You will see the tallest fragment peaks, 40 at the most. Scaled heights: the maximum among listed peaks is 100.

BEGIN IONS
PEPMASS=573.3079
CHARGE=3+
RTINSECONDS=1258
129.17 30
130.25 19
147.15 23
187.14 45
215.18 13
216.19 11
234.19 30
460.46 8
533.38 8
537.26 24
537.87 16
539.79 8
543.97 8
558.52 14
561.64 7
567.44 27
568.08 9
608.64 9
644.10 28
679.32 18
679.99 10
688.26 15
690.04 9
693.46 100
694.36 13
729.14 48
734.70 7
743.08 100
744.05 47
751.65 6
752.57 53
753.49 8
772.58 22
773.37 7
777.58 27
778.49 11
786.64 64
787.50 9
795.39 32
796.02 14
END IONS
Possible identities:
* TIEATERREEAVVSK, confident, 99%
Molecular formula: C71H124N22O27
Calculated monoisotopic mass: 1716.9006 Da
Bonds covered: 9 of 14
Order taken from the database: A4-E6, R7-E9, A11-V12
Explained peaks:
y1-H2O: 129.17
y1: 147.15
a2: 187.14
b2: 215.18
y2: 234.19
y9(2+): 537.26
y14(3+): 539.79
b9(2+): 543.97
prec-H2O(3+): 567.44
b10(2+): 608.64
y12(2+): 688.26
b12(2+): 693.46
b13(2+): 743.08
y13(2+): 752.57
b14-H2O(2+): 777.58
b14(2+): 786.64

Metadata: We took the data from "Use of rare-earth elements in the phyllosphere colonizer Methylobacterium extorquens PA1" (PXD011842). Taxon: Methylorubrum extorquens PA1. Sample conditions: strain: PA1; material: bacterial cells; setting: in planta (Arabidopsis thaliana phyllosphere). Enzymatic digestion was performed using trypsin. Instrument: Orbitrap Fusion, HCD. Fragment masses are of low resolution, good to about 0.5 m/z.